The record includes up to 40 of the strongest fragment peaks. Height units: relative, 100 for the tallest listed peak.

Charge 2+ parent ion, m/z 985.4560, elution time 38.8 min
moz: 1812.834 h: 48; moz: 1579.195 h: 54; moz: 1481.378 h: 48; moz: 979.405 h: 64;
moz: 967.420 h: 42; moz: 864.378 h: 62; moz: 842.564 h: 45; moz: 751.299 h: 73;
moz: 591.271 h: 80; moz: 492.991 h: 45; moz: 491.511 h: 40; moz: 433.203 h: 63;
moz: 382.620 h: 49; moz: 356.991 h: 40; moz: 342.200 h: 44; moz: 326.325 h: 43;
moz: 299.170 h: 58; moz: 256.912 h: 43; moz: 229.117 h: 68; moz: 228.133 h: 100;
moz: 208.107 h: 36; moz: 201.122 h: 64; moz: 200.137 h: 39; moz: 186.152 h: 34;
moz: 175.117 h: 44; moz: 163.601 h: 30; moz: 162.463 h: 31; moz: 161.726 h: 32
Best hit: IDLSAYNTIDLC(cam)GTGGDGK
How sure: 90%
PTMs: carbamidomethylation on C12; Protein match: Anthranilate phosphoribosyltransferase (trpD, A5FA70); Location: 67-85; Protein's organism: Flavobacterium johnsoniae; Order not fixed by the main ion series: I1-D2, S4-I9, G13-T14, G15-K19
Identified fragments:
moz: 1812.834 h: 48 id: unknown; moz: 1579.195 h: 54 id: unknown; moz: 1481.378 h: 48 id: unknown; moz: 979.405 h: 64 id: y(10);
moz: 967.420 h: 42 id: unknown; moz: 864.378 h: 62 id: y(9); moz: 842.564 h: 45 id: unknown; moz: 751.299 h: 73 id: y(8);
moz: 591.271 h: 80 id: y(7); moz: 492.991 h: 45 id: unknown; moz: 491.511 h: 40 id: unknown; moz: 433.203 h: 63 id: y(5);
moz: 382.620 h: 49 id: unknown; moz: 356.991 h: 40 id: unknown; moz: 342.200 h: 44 id: b(3); moz: 326.325 h: 43 id: unknown;
moz: 299.170 h: 58 id: unknown; moz: 256.912 h: 43 id: unknown; moz: 229.117 h: 68 id: b(2); moz: 228.133 h: 100 id: unknown;
moz: 208.107 h: 36 id: unknown; moz: 201.122 h: 64 id: a(2); moz: 200.137 h: 39 id: unknown; moz: 186.152 h: 34 id: unknown;
moz: 175.117 h: 44 id: unknown; moz: 163.601 h: 30 id: unknown; moz: 162.463 h: 31 id: unknown; moz: 161.726 h: 32 id: unknown

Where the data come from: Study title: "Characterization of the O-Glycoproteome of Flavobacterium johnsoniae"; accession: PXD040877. The biological material was derived from Flavobacterium johnsoniae UW101. The sample: strain: UW101; material: soluble fraction; extract: SDS-PAGE gel bands, trypsin digest. Cleavage enzyme: trypsin. Instrument of acquisition: Orbitrap Fusion Lumos.